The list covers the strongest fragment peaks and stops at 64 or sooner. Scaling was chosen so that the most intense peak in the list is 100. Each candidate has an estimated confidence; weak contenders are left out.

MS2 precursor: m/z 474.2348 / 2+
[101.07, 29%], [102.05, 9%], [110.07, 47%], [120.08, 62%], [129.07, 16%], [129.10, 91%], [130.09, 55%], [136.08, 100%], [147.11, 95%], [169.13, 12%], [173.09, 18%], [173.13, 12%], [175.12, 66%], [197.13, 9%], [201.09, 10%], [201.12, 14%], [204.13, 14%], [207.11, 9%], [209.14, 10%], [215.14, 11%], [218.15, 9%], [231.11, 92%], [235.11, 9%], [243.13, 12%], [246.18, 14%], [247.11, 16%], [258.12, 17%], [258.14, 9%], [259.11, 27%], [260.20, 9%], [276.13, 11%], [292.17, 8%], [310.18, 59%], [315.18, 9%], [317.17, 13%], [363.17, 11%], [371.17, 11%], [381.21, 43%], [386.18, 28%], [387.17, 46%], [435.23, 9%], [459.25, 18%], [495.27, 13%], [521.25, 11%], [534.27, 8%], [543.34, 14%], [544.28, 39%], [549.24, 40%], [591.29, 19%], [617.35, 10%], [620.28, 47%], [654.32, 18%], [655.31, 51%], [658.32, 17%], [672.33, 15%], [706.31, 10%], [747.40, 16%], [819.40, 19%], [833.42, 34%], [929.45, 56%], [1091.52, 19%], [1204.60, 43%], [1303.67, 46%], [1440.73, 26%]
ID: QFQYAYK
Estimated probability: 0.99
Calculated mass: 946.4549 Da | Precursor mass error: +0.2 ppm | Intensity explained: 51% | Bonds covered: 6 of 6 | Neutral mass: 946.455 Da | Stretches of unproven order: none
Labelled peaks: 147.11: y1 | 310.18: y2 | 381.21: y3 | 544.28: y4 | 672.33: y5 | 819.40: y6 | 276.13: b2 | 129.10: y1-H2O | 130.09: y1-NH3 | 292.17: y2-H2O | 655.31: y5-NH3 | 258.12: b2-H2O | 259.11: b2-NH3 | 386.18: b3-H2O | 387.17: b3-NH3 | 549.24: b4-H2O | 620.28: b5-H2O | 207.11: int. YA-CO | 235.11: int. YA | 363.17: int. QYA | 120.08: Imm-F | 136.08: Imm-Y

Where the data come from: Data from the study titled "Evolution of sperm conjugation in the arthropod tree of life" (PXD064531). Sample conditions: organism: Cuerna striata; material: spermatostyles (pooled from several males); extract: SDS-PAGE gel slice, in-gel tryptic digest; fraction: gel slice 3. Protease used: trypsin. The data come from Orbitrap Fusion Lumos.